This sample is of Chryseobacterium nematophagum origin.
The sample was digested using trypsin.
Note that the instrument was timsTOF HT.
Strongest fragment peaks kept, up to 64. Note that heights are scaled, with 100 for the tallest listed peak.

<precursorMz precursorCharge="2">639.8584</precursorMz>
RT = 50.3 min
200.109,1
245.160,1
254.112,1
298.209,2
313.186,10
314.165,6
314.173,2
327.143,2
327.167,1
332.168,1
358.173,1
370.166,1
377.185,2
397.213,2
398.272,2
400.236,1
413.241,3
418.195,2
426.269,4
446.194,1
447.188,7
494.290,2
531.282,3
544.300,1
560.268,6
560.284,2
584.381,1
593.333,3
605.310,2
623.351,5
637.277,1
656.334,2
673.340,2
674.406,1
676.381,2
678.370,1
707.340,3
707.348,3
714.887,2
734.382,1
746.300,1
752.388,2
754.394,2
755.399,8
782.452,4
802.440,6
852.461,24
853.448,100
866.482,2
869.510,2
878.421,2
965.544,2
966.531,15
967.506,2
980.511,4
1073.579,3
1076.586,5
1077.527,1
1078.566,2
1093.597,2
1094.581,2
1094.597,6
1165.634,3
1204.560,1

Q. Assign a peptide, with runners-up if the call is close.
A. IAQIPYAN(+0.98)LFK
Assignment confidence: 90%
Runners-up: nothing close

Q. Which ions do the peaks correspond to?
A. 313.186 b3, 426.269 b4, 447.188 int. PYAN(+0.98), 593.333 y5, 707.340 int. PYAN(+0.98)LF, 853.448 y7, 966.531 y8, 967.506 b9-H2O, 1094.581 y9, 1165.634 y10

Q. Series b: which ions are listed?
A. b3 and b4.

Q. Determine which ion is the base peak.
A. m/z 853.448 is identified as y7, representing the last 7 residues (PYANLFK), charge 1+.

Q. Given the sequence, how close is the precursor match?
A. From the calculated m/z, 639.8583, an error of +0.2 ppm follows.

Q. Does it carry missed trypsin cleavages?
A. None were missed.